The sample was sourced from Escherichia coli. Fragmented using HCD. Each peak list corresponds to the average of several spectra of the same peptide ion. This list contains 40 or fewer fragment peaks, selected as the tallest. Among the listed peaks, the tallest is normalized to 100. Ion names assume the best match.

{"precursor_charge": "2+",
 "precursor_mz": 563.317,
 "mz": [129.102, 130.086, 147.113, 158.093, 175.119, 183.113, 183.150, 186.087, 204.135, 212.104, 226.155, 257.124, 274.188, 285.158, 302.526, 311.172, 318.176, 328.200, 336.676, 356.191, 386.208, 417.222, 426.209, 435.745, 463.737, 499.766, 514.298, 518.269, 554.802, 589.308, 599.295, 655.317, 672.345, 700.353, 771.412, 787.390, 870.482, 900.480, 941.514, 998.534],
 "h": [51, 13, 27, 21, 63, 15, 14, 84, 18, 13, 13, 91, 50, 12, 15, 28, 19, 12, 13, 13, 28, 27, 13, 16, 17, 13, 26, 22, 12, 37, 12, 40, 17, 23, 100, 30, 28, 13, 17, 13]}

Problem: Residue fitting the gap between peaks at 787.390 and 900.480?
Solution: The residue matching the gap of 113.090 is leucine or isoleucine (L/I), residue mass 113.084.

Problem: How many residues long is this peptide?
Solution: It contains 11 residues.

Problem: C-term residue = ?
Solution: Residue: lysine (K).

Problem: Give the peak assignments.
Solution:
129.102: y1-H2O
130.086: y1-NH3
147.113: y1
204.135: y2
226.155: b2
318.176: y3
514.298: y5
554.802: precursor-NH3²⁺
700.353: y7
787.390: y8
900.480: y9

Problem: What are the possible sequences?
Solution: KPISGEPVNGK, secure, 99%

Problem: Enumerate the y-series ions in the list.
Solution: y1, y2, y3, y5, y7, y8 and y9.

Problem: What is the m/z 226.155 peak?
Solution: The ion b2 gives the peak at m/z 226.155; it corresponds to the first 2 residues (KP), charge 1+.

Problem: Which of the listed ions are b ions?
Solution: b2.